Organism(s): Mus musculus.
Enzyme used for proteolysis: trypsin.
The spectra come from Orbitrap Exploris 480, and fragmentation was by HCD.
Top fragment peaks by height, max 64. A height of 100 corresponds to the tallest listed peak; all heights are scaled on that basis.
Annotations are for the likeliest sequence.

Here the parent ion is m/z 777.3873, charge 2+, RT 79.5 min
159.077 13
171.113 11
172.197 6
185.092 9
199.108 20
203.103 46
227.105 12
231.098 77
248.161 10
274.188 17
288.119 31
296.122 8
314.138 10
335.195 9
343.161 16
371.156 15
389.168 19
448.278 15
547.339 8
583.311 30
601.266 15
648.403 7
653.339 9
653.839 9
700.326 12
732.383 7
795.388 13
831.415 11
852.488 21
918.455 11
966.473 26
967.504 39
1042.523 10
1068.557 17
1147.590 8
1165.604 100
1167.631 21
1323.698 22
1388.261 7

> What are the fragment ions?
248.161 is y2; 335.195 is y3; 448.278 is y4; 547.339 is y5; 648.403 is y6; 852.488 is y8; 967.504 is y9; 1068.557 is y10; 1165.604 is y11; 583.311 is y11^2; 1323.698 is y13; 231.098 is b2; 288.119 is b3; 389.168 is b4; 1147.590 is y11-18; 653.339 is y13-18^2; 653.839 is y13-17^2; 371.156 is b4-18; 203.103 is a2; 159.077 is int GT; 171.113 is int TP-28; 199.108 is int TP

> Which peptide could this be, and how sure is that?
TEGTPTDGFTVLSTK [very strong, 99%]

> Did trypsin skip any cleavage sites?
No missed sites.

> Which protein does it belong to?
Core histone macro-H2A.1 (Macroh2a1, Q9QZQ8), residues 175 to 189.

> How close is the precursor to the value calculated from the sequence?
Computed m/z 777.3883, giving -1.3 ppm error.